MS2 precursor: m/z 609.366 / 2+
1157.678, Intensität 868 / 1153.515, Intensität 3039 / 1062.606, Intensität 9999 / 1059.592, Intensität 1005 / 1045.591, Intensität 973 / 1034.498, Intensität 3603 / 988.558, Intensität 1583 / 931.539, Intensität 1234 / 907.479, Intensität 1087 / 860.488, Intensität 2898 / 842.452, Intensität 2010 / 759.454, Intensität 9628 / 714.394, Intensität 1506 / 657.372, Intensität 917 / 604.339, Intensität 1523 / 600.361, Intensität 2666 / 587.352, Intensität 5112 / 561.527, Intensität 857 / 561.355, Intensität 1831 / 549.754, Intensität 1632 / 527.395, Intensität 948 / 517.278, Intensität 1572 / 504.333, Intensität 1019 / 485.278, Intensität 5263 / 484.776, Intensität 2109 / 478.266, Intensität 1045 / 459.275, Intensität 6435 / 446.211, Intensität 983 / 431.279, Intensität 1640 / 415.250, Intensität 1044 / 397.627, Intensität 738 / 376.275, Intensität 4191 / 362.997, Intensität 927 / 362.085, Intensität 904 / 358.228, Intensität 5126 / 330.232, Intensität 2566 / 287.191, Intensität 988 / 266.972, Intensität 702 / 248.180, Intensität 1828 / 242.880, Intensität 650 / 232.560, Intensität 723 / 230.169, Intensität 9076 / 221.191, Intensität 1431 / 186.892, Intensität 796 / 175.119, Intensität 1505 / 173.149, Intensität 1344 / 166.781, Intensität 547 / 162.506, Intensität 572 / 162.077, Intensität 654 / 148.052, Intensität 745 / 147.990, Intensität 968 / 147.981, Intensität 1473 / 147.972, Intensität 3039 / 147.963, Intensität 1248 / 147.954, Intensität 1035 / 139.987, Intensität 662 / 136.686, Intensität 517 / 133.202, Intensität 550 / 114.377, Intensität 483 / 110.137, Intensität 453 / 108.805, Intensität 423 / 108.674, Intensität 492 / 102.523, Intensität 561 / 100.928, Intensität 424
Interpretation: [TMT6plex]-GATPTGQK[TMT6plex]
Reliability: confident
Formula: C47[13C]8H94N12[15N]2O16; Theoretical neutral mass: 1216.7181 Da; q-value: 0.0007; Neutral mass: 1216.717 Da; Residues the ladder does not order: P4-T5
Ions assigned: 230.169 -> intact tag; 287.191 -> b1+; 330.232 -> a2+; 358.228 -> b2+; 376.275 -> y1+; 431.279 -> a3+; 459.275 -> b3+; 504.333 -> y2+; 561.355 -> y3+; 600.361 -> parent-H2O++; 657.372 -> b5+; 714.394 -> b6+; 759.454 -> y5+; 842.452 -> b7+; 931.539 -> y7+

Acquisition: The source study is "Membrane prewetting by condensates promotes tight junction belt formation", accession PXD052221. The sample under study is from Canis lupus familiaris. Conditions of this sample: strain: MDCK-II. Enzymatic digestion was performed using trypsin. Spectrometer: Orbitrap Fusion Lumos.